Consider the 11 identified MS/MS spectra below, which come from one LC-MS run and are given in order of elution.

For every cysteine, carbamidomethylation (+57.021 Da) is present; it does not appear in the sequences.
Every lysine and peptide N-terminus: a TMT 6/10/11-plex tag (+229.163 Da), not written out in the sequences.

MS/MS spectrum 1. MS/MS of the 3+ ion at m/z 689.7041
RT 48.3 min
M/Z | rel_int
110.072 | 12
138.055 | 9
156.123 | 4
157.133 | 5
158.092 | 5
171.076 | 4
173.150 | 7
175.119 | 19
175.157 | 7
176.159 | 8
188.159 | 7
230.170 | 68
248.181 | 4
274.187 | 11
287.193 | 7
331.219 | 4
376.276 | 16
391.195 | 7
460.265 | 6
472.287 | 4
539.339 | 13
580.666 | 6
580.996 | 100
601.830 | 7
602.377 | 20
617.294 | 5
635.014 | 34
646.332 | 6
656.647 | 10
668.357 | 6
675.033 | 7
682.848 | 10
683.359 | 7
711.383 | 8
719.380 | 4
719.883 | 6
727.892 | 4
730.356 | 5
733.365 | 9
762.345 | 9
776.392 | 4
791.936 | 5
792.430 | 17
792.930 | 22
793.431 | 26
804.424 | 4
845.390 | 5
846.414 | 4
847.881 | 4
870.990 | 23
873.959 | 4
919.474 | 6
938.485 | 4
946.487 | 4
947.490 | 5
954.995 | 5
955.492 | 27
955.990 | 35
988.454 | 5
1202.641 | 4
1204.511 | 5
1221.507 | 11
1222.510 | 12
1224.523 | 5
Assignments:
* 376.276 = y1
* 602.377 = y3
* 711.383 = y8^2+
* 804.424 = y10^2+
* 331.219 = b1
* 460.265 = b2
* 646.332 = b4
* 733.365 = b5
* 682.848 = b8^2+
* 846.414 = b11^2+
* 230.170 = tag ion
Leading candidate: TEGESCKNTPEK (fairly high, 90%)

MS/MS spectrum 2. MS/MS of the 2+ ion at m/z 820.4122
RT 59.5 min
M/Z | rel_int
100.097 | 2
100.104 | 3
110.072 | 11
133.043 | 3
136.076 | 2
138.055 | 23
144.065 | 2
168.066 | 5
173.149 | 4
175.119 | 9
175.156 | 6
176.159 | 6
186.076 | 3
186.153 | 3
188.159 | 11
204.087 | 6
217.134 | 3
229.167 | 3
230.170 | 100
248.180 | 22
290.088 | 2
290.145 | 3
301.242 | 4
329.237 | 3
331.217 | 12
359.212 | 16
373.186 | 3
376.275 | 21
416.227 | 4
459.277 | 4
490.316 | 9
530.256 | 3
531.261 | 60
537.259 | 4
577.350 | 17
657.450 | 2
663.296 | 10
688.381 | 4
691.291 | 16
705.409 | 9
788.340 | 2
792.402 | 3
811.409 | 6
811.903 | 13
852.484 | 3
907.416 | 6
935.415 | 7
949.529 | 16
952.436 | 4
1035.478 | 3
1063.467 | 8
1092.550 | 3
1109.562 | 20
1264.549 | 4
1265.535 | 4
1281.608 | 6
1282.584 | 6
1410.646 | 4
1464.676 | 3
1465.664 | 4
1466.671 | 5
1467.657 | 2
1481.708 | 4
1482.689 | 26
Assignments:
* 376.275 = y1
* 490.316 = y2
* 577.350 = y3
* 705.409 = y4
* 852.484 = y5
* 949.529 = y6
* 1109.562 = y7
* 1281.608 = y9
* 359.212 = b1
* 531.261 = b3
* 691.291 = b4
* 788.340 = b5
* 935.415 = b6
* 1063.467 = b7
* 1264.549 = b9
* 688.381 = y4-NH3
* 331.217 = a1
* 663.296 = a4
* 907.416 = a6
* 1035.478 = a7
* 811.409 = p-H2O^2+
* 811.903 = p-NH3^2+
* 373.186 = internal PFQ
* 133.043 = imm C(cam)
* 230.170 = tag ion
Leading candidate: EGDCPFQSNK (high, 99%)

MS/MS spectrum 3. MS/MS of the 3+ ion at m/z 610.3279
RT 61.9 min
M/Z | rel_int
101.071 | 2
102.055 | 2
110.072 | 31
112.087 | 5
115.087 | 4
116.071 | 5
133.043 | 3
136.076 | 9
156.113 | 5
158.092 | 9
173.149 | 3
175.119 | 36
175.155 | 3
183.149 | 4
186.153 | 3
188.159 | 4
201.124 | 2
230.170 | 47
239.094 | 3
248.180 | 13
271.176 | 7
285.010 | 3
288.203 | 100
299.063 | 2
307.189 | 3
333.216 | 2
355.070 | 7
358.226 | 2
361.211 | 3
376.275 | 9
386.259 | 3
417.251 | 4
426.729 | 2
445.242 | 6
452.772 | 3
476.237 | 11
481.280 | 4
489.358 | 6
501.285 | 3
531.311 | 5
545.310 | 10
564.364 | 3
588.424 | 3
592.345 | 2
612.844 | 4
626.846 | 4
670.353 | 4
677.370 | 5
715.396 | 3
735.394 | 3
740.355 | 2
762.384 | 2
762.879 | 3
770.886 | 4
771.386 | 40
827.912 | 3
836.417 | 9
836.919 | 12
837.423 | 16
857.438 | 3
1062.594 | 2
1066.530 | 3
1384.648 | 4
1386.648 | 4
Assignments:
* 175.119 = y1
* 288.203 = y2
* 740.355 = y6
* 677.370 = y10^2+
* 361.211 = b1
* 476.237 = b2
* 417.251 = b3^2+
* 452.772 = b4^2+
* 481.280 = b5^2+
* 545.310 = b6^2+
* 626.846 = b7^2+
* 670.353 = b8^2+
* 771.386 = b10^2+
* 158.092 = y1-NH3
* 271.176 = y2-NH3
* 762.384 = b10-H2O^2+
* 762.879 = b10-NH3^2+
* 333.216 = a1
* 101.071 = imm Q
* 112.087 = imm R-NH3
* 136.076 = imm Y
* 230.170 = tag ion
Leading candidate: MDKAGQYSSDLR (high, 99%)

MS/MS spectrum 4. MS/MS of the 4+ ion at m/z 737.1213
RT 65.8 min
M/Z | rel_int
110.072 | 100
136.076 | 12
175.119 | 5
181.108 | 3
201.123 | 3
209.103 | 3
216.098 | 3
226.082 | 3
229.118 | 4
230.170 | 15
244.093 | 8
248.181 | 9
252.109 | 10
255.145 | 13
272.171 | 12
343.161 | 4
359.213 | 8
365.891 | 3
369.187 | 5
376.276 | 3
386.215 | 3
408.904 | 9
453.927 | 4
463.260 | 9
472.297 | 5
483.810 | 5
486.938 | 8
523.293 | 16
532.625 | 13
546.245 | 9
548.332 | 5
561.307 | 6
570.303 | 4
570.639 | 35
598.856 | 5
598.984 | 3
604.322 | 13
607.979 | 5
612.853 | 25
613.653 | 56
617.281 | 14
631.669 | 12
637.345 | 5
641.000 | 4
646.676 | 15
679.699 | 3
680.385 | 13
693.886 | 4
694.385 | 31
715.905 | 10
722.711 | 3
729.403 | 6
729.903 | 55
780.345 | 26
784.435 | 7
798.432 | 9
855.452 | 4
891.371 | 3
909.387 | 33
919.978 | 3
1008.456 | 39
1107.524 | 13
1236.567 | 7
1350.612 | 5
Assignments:
* 175.119 = y1
* 272.171 = y2
* 386.215 = y3
* 546.245 = y4
* 617.281 = y5
* 780.345 = y6
* 909.387 = y7
* 1008.456 = y8
* 1107.524 = y9
* 1236.567 = y10
* 1350.612 = y11
* 359.213 = b1
* 472.297 = b2
* 483.810 = b4^2+
* 548.332 = b5^2+
* 365.891 = b5^3+
* 612.853 = b6^2+
* 408.904 = b6^3+
* 694.385 = b7^2+
* 463.260 = b7^3+
* 729.903 = b8^2+
* 486.938 = b8^3+
* 798.432 = b9^2+
* 532.625 = b9^3+
* 855.452 = b10^2+
* 570.639 = b10^3+
* 919.978 = b11^2+
* 613.653 = b11^3+
* 646.676 = b12^3+
* 679.699 = b13^3+
* 722.711 = b14^3+
* 255.145 = y2-NH3
* 369.187 = y3-NH3
* 891.371 = y7-H2O
* 181.108 = internal AH-CO
* 201.123 = internal EV-CO
* 209.103 = internal AH
* 216.098 = internal NE-CO
* 226.082 = internal NE-H2O
* 229.118 = internal EV
* 244.093 = internal NE
* 252.109 = internal HN
* 343.161 = internal NEV
* 110.072 = imm H
* 136.076 = imm Y
* 230.170 = tag ion
Leading candidate: EIHKEEYAHNEVVEYACNPR (high, 99%)

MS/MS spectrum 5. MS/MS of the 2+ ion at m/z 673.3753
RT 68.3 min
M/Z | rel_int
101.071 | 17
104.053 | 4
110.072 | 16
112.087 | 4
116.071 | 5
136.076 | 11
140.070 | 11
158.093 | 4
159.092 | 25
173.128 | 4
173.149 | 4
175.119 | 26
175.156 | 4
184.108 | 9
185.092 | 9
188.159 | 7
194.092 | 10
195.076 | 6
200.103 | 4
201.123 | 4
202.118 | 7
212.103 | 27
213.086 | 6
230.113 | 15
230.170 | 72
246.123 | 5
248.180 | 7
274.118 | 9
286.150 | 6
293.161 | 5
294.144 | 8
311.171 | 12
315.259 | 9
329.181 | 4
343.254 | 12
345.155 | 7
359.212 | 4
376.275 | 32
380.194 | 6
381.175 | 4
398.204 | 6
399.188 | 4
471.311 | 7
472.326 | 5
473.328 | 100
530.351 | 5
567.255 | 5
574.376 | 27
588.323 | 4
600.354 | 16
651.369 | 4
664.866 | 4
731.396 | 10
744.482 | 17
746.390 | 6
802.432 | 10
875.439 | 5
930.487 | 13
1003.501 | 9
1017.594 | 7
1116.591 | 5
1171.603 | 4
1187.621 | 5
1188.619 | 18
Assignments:
* 175.119 = y1
* 746.390 = y6
* 875.439 = y7
* 1003.501 = y8
* 343.254 = b1
* 471.311 = b2
* 600.354 = b3
* 731.396 = b4
* 802.432 = b5
* 930.487 = b6
* 158.093 = y1-NH3
* 286.150 = y2-NH3
* 315.259 = a1
* 664.866 = p-NH3^2+
* 101.071 = imm Q
* 104.053 = imm M
* 112.087 = imm R-NH3
* 230.170 = tag ion
Leading candidate: LQEMAQIQR (high, 99%)

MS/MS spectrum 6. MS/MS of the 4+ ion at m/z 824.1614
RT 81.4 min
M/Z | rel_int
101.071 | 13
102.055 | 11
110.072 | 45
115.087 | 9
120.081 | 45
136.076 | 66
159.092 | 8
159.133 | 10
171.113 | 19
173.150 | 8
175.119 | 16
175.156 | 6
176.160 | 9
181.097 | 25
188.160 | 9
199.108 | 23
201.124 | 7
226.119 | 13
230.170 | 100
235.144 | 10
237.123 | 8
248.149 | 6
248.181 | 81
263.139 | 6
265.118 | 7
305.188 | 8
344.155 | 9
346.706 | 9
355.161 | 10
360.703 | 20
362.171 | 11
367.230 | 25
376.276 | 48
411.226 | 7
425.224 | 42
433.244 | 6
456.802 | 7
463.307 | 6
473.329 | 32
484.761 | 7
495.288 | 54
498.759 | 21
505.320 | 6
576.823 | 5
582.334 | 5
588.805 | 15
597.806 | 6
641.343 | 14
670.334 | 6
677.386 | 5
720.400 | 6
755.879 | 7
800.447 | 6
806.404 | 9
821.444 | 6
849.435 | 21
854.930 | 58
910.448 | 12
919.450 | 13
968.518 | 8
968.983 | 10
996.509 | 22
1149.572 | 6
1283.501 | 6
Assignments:
* 376.276 = y1
* 576.823 = y7^2+
* 641.343 = y8^2+
* 755.879 = y10^2+
* 806.404 = y11^2+
* 854.930 = y12^2+
* 919.450 = y13^2+
* 968.983 = y14^2+
* 1149.572 = y17^2+
* 367.230 = b1
* 495.288 = b2
* 248.149 = b2^2+
* 720.400 = b4
* 360.703 = b4^2+
* 849.435 = b5
* 425.224 = b5^2+
* 996.509 = b6
* 498.759 = b6^2+
* 597.806 = b8^2+
* 910.448 = y13-H2O^2+
* 588.805 = b8-H2O^2+
* 670.334 = b9-H2O^2+
* 821.444 = a5
* 968.518 = a6
* 171.113 = internal PT-CO
* 181.097 = internal PT-H2O
* 199.108 = internal PT
* 226.119 = internal QP
* 235.144 = internal YV-CO
* 237.123 = internal TY-CO
* 263.139 = internal YV
* 265.118 = internal TY
* 355.161 = internal PQE
* 362.171 = internal PTY
* 101.071 = imm Q
* 102.055 = imm E
* 110.072 = imm H
* 120.081 = imm F
* 136.076 = imm Y
* 230.170 = tag ion
Leading candidate: HQPQEFPTYVEPTNDEICEAFRK (high, 99%)

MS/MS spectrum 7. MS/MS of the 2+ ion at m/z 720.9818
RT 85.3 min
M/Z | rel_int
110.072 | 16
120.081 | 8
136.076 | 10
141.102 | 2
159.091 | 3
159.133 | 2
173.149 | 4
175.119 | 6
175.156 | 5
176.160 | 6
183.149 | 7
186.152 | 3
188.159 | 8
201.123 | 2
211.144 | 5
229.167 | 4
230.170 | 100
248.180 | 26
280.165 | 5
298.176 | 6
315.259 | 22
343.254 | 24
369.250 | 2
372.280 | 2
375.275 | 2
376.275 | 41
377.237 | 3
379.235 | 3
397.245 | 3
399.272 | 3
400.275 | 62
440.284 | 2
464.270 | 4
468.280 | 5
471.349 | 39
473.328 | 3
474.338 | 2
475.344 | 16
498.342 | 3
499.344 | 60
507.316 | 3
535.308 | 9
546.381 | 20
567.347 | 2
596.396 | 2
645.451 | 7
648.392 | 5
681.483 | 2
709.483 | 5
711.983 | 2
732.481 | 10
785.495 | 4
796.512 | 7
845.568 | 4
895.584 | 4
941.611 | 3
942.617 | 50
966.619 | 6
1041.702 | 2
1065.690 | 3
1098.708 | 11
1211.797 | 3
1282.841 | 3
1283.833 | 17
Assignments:
* 376.275 = y1
* 475.344 = y2
* 546.381 = y3
* 645.451 = y4
* 732.481 = y5
* 845.568 = y6
* 942.617 = y7
* 1098.708 = y9
* 343.254 = b1
* 400.275 = b2
* 499.344 = b3
* 596.396 = b4
* 709.483 = b5
* 796.512 = b6
* 895.584 = b7
* 966.619 = b8
* 1065.690 = b9
* 315.259 = a1
* 372.280 = a2
* 471.349 = a3
* 681.483 = a5
* 711.983 = p-H2O^2+
* 183.149 = internal PL-CO
* 201.123 = internal LS
* 211.144 = internal PL
* 280.165 = internal PLS-H2O
* 298.176 = internal PLS
* 397.245 = internal VPLS
* 468.280 = internal PLSVA
* 567.347 = internal PLSVAV
* 230.170 = tag ion
Leading candidate: IGVPLSVAVK (high, 99%)

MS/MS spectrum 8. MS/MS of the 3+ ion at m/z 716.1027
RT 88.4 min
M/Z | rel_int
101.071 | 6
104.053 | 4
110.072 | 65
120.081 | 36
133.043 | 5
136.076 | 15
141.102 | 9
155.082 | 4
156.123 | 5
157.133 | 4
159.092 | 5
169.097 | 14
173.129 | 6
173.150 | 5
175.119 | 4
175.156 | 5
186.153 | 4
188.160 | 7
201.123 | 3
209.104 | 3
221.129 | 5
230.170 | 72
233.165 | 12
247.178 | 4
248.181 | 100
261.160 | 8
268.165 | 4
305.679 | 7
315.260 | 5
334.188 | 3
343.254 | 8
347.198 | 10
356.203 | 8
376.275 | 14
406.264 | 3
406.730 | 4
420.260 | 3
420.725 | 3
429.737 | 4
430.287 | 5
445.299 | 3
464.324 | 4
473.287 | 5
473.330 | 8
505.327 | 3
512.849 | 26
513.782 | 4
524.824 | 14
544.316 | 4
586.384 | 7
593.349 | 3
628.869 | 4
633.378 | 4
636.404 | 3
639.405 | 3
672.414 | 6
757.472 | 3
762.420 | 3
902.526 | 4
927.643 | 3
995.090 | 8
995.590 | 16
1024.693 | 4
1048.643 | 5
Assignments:
* 376.275 = y1
* 633.378 = y3
* 762.420 = y4
* 902.526 = y11^2+
* 343.254 = b1
* 430.287 = b2
* 672.414 = b4
* 636.404 = b7^2+
* 757.472 = b9^2+
* 315.260 = a1
* 101.071 = imm Q
* 230.170 = tag ion
Leading candidate: LSLEIEKLEQEK (fairly high, 90%)

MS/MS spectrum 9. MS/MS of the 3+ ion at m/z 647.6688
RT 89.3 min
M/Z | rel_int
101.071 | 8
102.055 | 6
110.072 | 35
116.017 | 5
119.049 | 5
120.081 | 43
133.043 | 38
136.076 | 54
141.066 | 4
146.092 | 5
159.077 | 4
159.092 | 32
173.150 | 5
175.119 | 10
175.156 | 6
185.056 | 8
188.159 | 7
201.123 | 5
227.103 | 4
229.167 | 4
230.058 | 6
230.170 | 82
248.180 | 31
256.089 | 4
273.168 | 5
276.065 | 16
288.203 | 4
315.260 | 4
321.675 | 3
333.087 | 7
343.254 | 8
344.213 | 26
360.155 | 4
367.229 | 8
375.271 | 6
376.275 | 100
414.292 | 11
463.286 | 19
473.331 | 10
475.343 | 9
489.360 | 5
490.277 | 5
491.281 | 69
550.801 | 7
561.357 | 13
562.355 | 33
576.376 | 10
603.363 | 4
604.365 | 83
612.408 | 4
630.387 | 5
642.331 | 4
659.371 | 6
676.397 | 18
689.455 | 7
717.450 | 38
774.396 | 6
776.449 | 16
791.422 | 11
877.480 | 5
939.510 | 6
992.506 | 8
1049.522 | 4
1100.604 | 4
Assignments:
* 376.275 = y1
* 562.355 = y2
* 676.397 = y3
* 791.422 = y4
* 344.213 = b1
* 491.281 = b2
* 604.365 = b3
* 717.450 = b4
* 877.480 = b5
* 992.506 = b6
* 1049.522 = b7
* 273.168 = y2-NH3^2+
* 659.371 = y3-NH3
* 774.396 = y4-NH3
* 463.286 = a2
* 576.376 = a3
* 689.455 = a4
* 141.066 = internal GT-H2O
* 159.077 = internal GT
* 276.065 = internal CD
* 333.087 = internal CDG
* 120.081 = imm F
* 133.043 = imm C(cam)
* 159.092 = imm W
* 230.170 = tag ion
Leading candidate: NFLICDGTDNWK (high, 99%)

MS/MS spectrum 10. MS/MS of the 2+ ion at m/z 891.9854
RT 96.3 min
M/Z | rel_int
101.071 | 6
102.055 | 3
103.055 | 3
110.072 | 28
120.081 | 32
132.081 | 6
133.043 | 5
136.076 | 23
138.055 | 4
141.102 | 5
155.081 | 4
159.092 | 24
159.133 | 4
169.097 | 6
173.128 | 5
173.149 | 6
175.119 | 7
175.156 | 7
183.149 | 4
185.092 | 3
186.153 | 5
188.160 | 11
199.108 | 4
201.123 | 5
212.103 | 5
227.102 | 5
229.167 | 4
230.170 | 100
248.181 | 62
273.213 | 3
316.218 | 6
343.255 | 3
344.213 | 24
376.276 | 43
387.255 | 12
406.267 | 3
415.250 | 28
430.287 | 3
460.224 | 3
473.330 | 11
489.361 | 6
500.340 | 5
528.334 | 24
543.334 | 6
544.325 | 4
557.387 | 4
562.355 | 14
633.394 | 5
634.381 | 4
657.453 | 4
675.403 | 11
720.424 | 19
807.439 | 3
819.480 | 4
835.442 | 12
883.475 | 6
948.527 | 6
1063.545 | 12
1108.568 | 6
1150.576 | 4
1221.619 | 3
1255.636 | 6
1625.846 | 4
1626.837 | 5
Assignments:
* 376.276 = y1
* 562.355 = y2
* 633.394 = y3
* 720.424 = y4
* 1108.568 = y7
* 1255.636 = y8
* 344.213 = b1
* 415.250 = b2
* 528.334 = b3
* 675.403 = b4
* 835.442 = b5
* 948.527 = b6
* 1063.545 = b7
* 1150.576 = b8
* 1221.619 = b9
* 316.218 = a1
* 387.255 = a2
* 500.340 = a3
* 807.439 = a5
* 883.475 = p-NH3^2+
* 120.081 = imm F
* 133.043 = imm C(cam)
* 159.092 = imm W
* 230.170 = tag ion
Leading candidate: NALFCLDSAWK (high, 99%)

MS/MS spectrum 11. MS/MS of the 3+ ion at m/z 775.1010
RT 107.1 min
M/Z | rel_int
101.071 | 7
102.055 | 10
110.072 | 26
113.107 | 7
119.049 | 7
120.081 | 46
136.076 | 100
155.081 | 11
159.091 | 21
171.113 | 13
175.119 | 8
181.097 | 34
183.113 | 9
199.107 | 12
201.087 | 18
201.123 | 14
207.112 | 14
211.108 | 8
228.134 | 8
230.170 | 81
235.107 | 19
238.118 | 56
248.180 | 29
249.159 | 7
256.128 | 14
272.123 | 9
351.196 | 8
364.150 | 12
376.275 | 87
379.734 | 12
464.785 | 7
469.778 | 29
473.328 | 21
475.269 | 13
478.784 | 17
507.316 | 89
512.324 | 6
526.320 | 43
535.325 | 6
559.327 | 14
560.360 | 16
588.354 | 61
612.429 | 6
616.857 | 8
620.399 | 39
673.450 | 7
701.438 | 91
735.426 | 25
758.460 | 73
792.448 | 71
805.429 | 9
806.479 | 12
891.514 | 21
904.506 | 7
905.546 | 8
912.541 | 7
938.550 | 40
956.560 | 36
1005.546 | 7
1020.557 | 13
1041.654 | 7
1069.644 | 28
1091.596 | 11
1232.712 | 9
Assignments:
* 376.275 = y1
* 507.316 = y2
* 620.399 = y3
* 735.426 = y4
* 792.448 = y5
* 891.514 = y6
* 1020.557 = y7
* 1091.596 = y8
* 475.269 = b3
* 588.354 = b4
* 701.438 = b5
* 758.460 = b6
* 956.560 = b8
* 1069.644 = b9
* 1232.712 = b10
* 938.550 = b8-H2O
* 560.360 = a4
* 1041.654 = a9
* 155.081 = internal GP
* 171.113 = internal GL
* 181.097 = internal PT-H2O
* 199.107 = internal PT
* 201.087 = internal AE
* 207.112 = internal YA-CO
* 235.107 = internal YA
* 238.118 = internal GPT-H2O
* 256.128 = internal GPT
* 272.123 = internal VGD
* 364.150 = internal YAE
* 102.055 = imm E
* 136.076 = imm Y
* 230.170 = tag ion
Leading candidate: TSGLLGPTLYAEVGDIMK (high, 99%)

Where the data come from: The sample is from Bos taurus. Sample details: material: serum. Protease for the digest: trypsin. Spectrometer: Q Exactive.